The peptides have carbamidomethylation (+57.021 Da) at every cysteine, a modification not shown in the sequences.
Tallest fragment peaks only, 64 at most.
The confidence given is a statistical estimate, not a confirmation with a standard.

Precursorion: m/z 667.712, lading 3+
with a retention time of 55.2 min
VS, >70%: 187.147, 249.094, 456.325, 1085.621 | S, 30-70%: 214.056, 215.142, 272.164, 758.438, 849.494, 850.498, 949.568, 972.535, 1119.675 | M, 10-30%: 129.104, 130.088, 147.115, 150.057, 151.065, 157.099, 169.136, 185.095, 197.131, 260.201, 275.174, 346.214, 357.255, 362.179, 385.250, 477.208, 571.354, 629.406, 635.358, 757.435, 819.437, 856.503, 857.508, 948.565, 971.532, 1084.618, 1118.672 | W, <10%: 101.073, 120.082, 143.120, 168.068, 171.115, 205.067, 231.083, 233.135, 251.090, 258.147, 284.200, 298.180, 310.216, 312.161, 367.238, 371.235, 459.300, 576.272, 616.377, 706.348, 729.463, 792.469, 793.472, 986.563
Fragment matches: y(1) at 147.115 | y(2) at 275.174 | y(5) at 616.377 | y(6) at 729.463 | y(7) at 857.508 | y(8) at 986.563 | y(9) at 1085.621 | y(14)(2+) at 850.498 | y(16)(2+) at 972.535 | b(6) at 706.348 | b(7) at 819.437 | y(1)-H2O at 129.104 | y(1)-NH3 at 130.088 | y(2)-NH3 at 258.147 | internal IPV at 310.216 | Q immonium at 101.073
What it could be:
1. GEDKLYIPVEQLELVQK, very high, 99%
PTMs: none
Elemental formula: C91H149N21O29
Intensity explained: 23%
Backbone bonds with an ion: 11 of 16
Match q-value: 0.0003
Protein: Transcription-repair-coupling factor (mfd, A0A2X0SDE7)
Likely co-fragmented peptide: TM(+15.99)LDVWDPVIK, 2+, precursor 666.86. Ions: b(2) at 249.094 | y(2) at 260.201 | b(3) at 362.179 | y(4) at 456.325 | b(4) at 477.208 | y(5) at 571.354 | y(6) at 757.435 | y(7) at 856.503 | y(8) at 971.532 | y(9) at 1084.618

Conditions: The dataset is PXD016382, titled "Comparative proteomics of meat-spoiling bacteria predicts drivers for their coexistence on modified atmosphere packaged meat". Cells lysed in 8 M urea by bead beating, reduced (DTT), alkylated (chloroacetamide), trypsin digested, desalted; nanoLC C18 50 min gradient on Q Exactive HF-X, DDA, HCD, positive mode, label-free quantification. Digestion: trypsin. How were the spectra acquired? On Q Exactive HF-X, using HCD.